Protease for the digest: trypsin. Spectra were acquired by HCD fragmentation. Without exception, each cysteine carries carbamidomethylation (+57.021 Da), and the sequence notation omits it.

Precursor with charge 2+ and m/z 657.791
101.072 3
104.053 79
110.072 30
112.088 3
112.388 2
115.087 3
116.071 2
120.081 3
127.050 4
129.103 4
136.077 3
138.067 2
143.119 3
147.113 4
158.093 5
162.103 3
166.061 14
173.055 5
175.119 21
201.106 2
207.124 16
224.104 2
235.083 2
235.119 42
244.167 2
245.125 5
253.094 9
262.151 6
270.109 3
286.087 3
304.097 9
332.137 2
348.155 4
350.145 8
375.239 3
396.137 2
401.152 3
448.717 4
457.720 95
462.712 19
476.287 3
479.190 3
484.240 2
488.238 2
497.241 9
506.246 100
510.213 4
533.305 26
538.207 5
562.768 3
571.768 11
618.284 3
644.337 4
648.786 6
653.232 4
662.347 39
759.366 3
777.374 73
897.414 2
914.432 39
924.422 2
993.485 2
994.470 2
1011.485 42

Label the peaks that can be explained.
{"y_1": 175.12, "y_2": 262.15, "y_3": 375.24, "y_4": 476.29, "y_5": 533.31, "y_6": 662.35, "y_7": 777.37, "y_8": 914.43, "y_8^2": 457.72, "y_9": 1011.49, "y_9^2": 506.25, "y_10^2": 571.77, "b_2": 173.06, "b_3": 304.10, "b_4": 401.15, "b_5": 538.21, "b_6": 653.23, "y_1-NH3": 158.09, "y_2-NH3": 245.13, "y_6-H2O": 644.34, "y_7-H2O": 759.37, "y_8-NH3": 897.41, "y_8-H2O^2": 448.72, "y_9-H2O^2": 497.24, "b_3-H2O": 286.09, "a_5": 510.21, "p-H2O^2": 648.79, "int PH-CO": 207.12, "int PH": 235.12, "int HD": 253.09, "int PHD": 350.15, "int PHDE": 479.19, "imm. M": 104.05, "imm. H": 110.07, "imm. R-NH3": 112.09}

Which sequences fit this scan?
* GDMPHDEGTLSR (99%)

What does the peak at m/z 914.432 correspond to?
At m/z 914.432 the ion is y_8, which denotes the last 8 residues (HDEGTLSR), charge 1+.